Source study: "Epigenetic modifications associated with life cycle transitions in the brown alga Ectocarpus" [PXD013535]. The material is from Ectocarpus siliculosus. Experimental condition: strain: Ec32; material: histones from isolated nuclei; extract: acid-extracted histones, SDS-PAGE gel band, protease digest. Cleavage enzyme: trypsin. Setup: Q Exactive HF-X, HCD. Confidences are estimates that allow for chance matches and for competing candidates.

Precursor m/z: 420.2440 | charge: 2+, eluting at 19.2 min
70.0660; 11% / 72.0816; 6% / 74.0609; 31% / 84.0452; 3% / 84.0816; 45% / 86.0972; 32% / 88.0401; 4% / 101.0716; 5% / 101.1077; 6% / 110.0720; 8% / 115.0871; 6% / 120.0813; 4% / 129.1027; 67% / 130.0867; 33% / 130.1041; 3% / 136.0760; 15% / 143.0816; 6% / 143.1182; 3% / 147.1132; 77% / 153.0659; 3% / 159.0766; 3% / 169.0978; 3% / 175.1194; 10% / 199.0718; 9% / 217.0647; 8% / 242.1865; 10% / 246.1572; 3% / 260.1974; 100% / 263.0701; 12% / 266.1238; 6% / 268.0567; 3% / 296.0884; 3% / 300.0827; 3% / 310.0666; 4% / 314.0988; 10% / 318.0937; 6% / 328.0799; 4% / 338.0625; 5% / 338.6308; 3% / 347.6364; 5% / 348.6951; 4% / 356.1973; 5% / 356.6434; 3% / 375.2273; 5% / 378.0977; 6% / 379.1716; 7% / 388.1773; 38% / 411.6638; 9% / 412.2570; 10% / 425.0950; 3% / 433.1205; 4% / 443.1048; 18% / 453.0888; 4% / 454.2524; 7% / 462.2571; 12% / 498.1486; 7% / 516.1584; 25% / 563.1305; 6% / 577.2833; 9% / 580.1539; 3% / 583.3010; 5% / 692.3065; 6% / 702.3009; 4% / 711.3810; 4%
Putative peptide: KPAMPPAK 90%
Error: -0.1 ppm
Share of listed intensity explained: 33%
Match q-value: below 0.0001
Measured neutral mass: 838.473 Da
Annotated peaks: 147.1132 y1 | 412.2570 y4 | 711.3810 y7 | 356.1973 y7²⁺ | 129.1027 y1-H2O | 130.0867 y1-NH3 | 101.1077 a1 | 70.0660 P immonium | 84.0816 K-NH3 immonium | 130.1041 y1-H2O M+1
Likely interfering peptide: M(+15.99)DDSDLK [z=2] - 260.1974 y2 | 263.0701 b2 | 378.0977 b3 | 462.2571 y4 | 577.2833 y5 | 580.1539 b5 | 692.3065 y6